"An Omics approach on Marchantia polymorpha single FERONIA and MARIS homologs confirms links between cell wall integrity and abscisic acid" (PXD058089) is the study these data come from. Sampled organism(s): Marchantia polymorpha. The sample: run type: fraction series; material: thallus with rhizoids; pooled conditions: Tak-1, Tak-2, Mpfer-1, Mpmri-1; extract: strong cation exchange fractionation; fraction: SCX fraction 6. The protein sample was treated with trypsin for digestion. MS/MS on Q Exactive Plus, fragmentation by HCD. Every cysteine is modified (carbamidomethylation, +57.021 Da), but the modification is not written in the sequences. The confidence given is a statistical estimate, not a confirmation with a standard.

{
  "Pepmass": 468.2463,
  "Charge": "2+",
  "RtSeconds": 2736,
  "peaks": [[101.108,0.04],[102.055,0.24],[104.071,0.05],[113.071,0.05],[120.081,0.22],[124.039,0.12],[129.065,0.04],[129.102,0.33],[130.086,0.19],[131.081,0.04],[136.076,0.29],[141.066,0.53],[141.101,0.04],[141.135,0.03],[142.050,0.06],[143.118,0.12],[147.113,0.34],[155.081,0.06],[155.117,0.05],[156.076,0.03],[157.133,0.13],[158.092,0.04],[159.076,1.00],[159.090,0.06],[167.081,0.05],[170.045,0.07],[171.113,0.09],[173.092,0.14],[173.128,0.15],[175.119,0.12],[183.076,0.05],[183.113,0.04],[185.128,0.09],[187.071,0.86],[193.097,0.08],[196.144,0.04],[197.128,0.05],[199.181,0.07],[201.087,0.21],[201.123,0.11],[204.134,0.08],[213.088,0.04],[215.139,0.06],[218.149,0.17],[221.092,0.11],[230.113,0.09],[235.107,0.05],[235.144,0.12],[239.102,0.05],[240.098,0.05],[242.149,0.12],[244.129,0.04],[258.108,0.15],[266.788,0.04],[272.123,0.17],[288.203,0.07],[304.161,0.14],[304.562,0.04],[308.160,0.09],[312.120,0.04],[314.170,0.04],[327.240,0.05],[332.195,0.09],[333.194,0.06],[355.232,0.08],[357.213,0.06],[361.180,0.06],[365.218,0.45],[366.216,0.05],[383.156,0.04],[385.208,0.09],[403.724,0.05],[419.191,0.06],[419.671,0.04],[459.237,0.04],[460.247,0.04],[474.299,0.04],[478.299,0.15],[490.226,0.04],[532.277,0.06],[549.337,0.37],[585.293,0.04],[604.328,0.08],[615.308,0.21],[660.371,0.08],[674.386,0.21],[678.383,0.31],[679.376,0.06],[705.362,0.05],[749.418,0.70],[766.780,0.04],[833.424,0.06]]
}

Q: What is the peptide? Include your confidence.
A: GEAEAIFAK - firm

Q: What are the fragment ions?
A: 101.108 [imm K], 102.055 [imm E], 120.081 [imm F], 129.102 [y1-H2O], 130.086 [y1-NH3], 147.113 [y1], 157.133 [int AI-CO], 159.076 [a2], 173.092 [int EA-CO], 183.076 [int EA-H2O], 185.128 [int AI], 187.071 [b2], 201.087 [int EA], 201.123 [y2-NH3], 218.149 [y2], 230.113 [a3], 240.098 [b3-H2O], 258.108 [b3], 272.123 [int AEA], 314.170 [int EAI], 332.195 [int AIF], 365.218 [y3], 385.208 [int AEAI], 459.237 [precursor-H2O(2+)], 478.299 [y4], 549.337 [y5], 660.371 [y6-H2O], 678.383 [y6], 749.418 [y7]

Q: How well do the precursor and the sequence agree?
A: The calculated m/z equals 468.2453; accordingly, the error equals +2.2 ppm.

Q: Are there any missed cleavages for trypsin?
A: It has none.

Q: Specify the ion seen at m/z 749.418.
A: m/z 749.418 is assigned as y7, that is, the last 7 residues (AEAIFAK), charge 1+.

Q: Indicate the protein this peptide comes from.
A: Band 7 domain-containing protein (AXG93_4485s1080, A0A176WH56), residues 364 to 372 (not unique: other genes encoding it, 1).